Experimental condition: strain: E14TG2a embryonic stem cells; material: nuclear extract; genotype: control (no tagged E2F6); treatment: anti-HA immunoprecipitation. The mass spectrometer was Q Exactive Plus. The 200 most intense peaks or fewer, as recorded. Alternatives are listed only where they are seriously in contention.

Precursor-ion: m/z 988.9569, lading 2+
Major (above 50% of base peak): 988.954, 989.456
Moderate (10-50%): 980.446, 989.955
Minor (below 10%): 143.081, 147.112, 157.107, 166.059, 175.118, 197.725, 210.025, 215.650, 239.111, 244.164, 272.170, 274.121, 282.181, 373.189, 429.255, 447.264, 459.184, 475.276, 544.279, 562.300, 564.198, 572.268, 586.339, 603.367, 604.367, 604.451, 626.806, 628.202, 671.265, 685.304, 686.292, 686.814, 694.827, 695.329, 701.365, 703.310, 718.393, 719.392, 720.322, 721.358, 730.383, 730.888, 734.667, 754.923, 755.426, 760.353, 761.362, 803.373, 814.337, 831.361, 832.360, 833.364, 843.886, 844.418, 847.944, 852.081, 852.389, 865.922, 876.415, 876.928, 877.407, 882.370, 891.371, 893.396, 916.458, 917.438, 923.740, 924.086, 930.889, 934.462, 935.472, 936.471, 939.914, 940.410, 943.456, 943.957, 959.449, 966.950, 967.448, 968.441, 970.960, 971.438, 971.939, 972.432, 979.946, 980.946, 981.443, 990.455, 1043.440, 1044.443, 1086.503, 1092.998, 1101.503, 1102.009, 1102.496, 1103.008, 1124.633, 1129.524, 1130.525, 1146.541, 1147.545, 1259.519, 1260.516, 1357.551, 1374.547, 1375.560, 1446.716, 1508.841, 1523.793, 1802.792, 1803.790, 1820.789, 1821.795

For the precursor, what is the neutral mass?
Evaluating 2 × (m/z − 1.00728) gives 1975.899 Da.

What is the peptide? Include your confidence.
LC[Carbamidomethyl]VSENQPDTDDKSGRR
Confidence: 99%

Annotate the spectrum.
157.107 -> y1-H2O, 175.118 -> y1, 274.121 -> b2, 373.189 -> b3, 429.255 -> KSGR internal, 459.184 -> SENQ internal, 475.276 -> y4, 586.339 -> y5-NH3, 603.367 -> y5, 604.367 -> y5 isotope, 685.304 -> b6-H2O, 694.827 -> y12++, 695.329 -> y12++ isotope, 701.365 -> y6-NH3, 703.310 -> b6, 718.393 -> y6, 719.392 -> y6 isotope, 803.373 -> a7, 814.337 -> b7-NH3, 831.361 -> b7, 832.360 -> b7 isotope, 833.364 -> b7 2nd isotope, 843.886 -> y15-NH3++, 852.389 -> y15++, 893.396 -> b16-NH3++, 916.458 -> y8-H2O, 917.438 -> y8-NH3, 934.462 -> y8, 935.472 -> y8 isotope, 936.471 -> y8 2nd isotope, 979.946 -> precursor-H2O++, 980.446 -> precursor-NH3++, 980.946 -> precursor-NH3++ isotope, 981.443 -> precursor-NH3++ 2nd isotope, 988.954 -> precursor++, 989.456 -> precursor++ isotope, 989.955 -> precursor++ 2nd isotope, 990.455 -> precursor++ 3rd isotope, 1043.440 -> b9, 1044.443 -> b9 isotope, 1129.524 -> y10-NH3, 1130.525 -> y10-NH3 isotope, 1146.541 -> y10, 1147.545 -> y10 isotope, 1259.519 -> b11, 1260.516 -> b11 isotope, 1374.547 -> b12, 1375.560 -> b12 isotope, 1802.792 -> b16, 1803.790 -> b16 isotope

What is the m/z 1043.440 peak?
The signal at m/z 1043.440 is annotated b9: the first 9 residues (LCVSENQPD), charge 1+.

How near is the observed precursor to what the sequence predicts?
-1.3 ppm, based on a calculated m/z of 988.9582.